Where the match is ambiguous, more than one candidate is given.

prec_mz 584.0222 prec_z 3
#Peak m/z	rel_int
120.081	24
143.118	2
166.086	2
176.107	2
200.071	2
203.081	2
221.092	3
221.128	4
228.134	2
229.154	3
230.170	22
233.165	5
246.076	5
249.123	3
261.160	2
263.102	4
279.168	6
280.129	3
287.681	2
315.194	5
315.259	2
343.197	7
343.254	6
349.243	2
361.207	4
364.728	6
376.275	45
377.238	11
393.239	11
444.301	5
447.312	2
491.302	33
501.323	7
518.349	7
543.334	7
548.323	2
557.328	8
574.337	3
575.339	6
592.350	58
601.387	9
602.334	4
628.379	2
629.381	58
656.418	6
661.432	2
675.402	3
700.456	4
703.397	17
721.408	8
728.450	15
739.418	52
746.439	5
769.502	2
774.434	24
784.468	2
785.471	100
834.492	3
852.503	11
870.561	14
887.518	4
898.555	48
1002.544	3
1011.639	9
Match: (tmt)-LTGQVGLLFTDK(tmt)
P(correct): 99%
Other possibilities: nothing close
Modified residues: a TMT 6/10/11-plex tag on the N-terminus and a TMT 6/10/11-plex tag on K12
Mass error: +0.3 ppm
Matched intensity: 75%
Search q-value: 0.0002
Protein: Ribosome assembly factor mrt4 (RpLP0-like, Q7K1Q7)
Measured neutral mass: 1749.045 Da
Order taken from the database: none
Peak assignments: immonium F = 120.081, FT-CO internal = 221.128, QV internal = 228.134, intact tag = 230.170, LF-CO internal = 233.165, FT internal = 249.123, LF internal = 261.160, a(1) = 315.259, b(1) = 343.254, y(4)-H2O++ = 361.207, y(1) = 376.275, b(2) = 444.301, y(2) = 491.302, b(3) = 501.323, y(3)-H2O = 574.337, y(3) = 592.350, a(4) = 601.387, b(4) = 629.381, a(5) = 700.456, y(4)-H2O = 721.408, b(5) = 728.450, y(4) = 739.418, b(6) = 785.471, y(5)-H2O = 834.492, y(5) = 852.503, a(7) = 870.561, b(7) = 898.555, b(8) = 1011.639

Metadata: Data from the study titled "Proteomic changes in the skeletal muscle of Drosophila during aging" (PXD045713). Sample origin: Drosophila melanogaster. Digest: trypsin. The mass spectrometer used was Orbitrap Fusion, with HCD as the fragmentation method.